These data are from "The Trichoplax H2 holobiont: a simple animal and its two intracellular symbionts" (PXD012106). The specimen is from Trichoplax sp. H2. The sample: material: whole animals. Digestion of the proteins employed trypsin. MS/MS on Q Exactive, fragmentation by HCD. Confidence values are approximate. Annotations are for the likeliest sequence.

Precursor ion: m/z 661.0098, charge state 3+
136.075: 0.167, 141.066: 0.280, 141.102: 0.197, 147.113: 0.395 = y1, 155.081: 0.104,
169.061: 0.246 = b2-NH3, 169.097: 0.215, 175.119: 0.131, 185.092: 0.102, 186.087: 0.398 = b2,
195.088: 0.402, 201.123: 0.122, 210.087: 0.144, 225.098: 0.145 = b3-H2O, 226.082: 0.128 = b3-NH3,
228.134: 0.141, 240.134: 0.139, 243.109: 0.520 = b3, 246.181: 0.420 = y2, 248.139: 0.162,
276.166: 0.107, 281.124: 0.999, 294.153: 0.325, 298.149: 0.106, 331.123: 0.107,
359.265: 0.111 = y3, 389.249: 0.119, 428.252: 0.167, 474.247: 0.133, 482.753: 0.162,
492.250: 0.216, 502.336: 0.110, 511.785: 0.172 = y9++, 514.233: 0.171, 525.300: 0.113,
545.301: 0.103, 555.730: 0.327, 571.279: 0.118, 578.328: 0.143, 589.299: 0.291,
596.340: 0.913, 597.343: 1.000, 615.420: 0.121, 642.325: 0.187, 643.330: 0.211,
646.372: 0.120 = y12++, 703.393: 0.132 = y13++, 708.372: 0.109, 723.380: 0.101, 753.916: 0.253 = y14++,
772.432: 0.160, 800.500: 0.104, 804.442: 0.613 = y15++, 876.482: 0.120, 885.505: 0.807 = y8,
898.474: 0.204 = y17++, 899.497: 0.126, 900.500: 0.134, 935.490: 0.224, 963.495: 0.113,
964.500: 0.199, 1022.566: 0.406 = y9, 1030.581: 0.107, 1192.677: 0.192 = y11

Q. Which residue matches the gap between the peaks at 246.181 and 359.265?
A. A residue mass of 113.084, that of leucine or isoleucine (L/I), matches the observed gap of 113.084.

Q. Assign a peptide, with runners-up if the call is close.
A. ANGMTTNVGIHPSNVEIVK
Certainty: 99%

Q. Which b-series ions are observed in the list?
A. b2 and b3.